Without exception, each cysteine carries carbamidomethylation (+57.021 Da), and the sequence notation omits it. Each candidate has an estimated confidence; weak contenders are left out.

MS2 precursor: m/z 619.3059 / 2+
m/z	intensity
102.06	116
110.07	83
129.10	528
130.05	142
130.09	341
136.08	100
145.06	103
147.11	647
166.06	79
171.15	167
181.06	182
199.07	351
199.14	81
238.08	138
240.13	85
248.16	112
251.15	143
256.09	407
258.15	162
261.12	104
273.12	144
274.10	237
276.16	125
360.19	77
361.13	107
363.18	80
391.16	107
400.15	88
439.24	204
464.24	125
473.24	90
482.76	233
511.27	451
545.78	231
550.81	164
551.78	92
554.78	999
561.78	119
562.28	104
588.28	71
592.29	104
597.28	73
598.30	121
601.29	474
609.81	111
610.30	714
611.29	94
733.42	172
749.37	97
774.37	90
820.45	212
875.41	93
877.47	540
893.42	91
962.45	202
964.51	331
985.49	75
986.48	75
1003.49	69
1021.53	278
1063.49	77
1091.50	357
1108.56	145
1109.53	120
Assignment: [Acetyl]-SSGSGSLRTSEK
Reliability: 99%
Modified residues: acetylation on the N-terminus
Monoisotopic mass: 1236.5946 Da
Mass error: +2.1 ppm
Intensity explained: 69%
From protein: Disks large homolog 3 (DLG3, Q92796)
Protein positions: 490-501
Species: Homo sapiens
Measured neutral mass: 1236.597 Da
Ions assigned:
  102.06 a1
  129.10 y1-H2O
  130.05 b1
  130.09 y1-NH3
  145.06 internal SG
  147.11 y1
  199.07 b2-H2O
  256.09 b3-H2O
  258.15 y2-H2O
  274.10 b3
  276.16 y2
  361.13 b4
  363.18 y3
  400.15 b5-H2O
  439.24 y8^2
  464.24 y4
  482.76 y9^2
  511.27 y10^2
  545.78 y11-H2O^2
  554.78 y11^2
  610.30 prec-H2O^2
  733.42 y6
  774.37 b8
  820.45 y7
  877.47 y8
  962.45 b10
  964.51 y9
  1021.53 y10
  1091.50 b11
  1108.56 y11

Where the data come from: Biological source: Homo sapiens. The sample: material: colorectal tissue, microdissected cells (FFPE); clinical group: adenoma. Tandem mass spectra were obtained by HCD.